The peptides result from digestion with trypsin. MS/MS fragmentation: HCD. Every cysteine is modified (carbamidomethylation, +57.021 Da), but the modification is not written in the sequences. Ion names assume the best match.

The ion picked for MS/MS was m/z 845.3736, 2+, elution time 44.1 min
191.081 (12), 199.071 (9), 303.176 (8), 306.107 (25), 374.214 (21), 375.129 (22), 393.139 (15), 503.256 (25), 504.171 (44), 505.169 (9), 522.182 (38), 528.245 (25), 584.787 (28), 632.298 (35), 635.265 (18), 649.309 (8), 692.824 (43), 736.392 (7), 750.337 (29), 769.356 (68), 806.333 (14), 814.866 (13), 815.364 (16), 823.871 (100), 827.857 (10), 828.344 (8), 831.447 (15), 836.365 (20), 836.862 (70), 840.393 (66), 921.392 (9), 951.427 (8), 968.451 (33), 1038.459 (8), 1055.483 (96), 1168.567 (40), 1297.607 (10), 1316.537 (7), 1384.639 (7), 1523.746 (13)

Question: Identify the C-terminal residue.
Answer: Arginine (R).

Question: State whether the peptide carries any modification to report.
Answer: Yes. On the peptide: carbamylation on the N-terminus.

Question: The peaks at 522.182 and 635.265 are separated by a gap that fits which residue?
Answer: Observed difference: 113.083. Matching residue: leucine or isoleucine (L/I). Residue mass: 113.084.

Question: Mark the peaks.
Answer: 303.176 (y(2)+) | 374.214 (y(3)+) | 503.256 (y(4)+) | 632.298 (y(5)+) | 769.356 (y(6)+) | 840.393 (y(7)+) | 968.451 (y(8)+) | 1055.483 (y(9)+) | 528.245 (y(9)++) | 1168.567 (y(10)+) | 584.787 (y(10)++) | 1297.607 (y(11)+) | 649.309 (y(11)++) | 1384.639 (y(12)+) | 692.824 (y(12)++) | 750.337 (y(13)++) | 191.081 (b(1)+) | 306.107 (b(2)+) | 393.139 (b(3)+) | 522.182 (b(4)+) | 635.265 (b(5)+) | 921.392 (b(8)+) | 1316.537 (b(11)+) | 951.427 (y(8)-NH3+) | 1038.459 (y(9)-NH3+) | 375.129 (b(3)-H2O+) | 504.171 (b(4)-H2O+) | 836.365 (prec-H2O++) | 836.862 (prec-NH3++)

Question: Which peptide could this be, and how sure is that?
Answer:
- [Carbamyl]-FDSELSQAHEEAQR (confidence 0.99)

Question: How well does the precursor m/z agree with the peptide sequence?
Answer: The calculated m/z comes out at 845.3768, for an error of -3.8 ppm.

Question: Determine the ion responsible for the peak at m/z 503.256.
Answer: Ion y(4)+ is the peak at m/z 503.256: the last 4 residues (EAQR), charge 1+.

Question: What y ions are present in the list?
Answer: y2, y3, y4, y5, y6, y7, y8, y9, y10, y11, y12 and y13.

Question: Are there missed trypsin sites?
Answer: None were missed.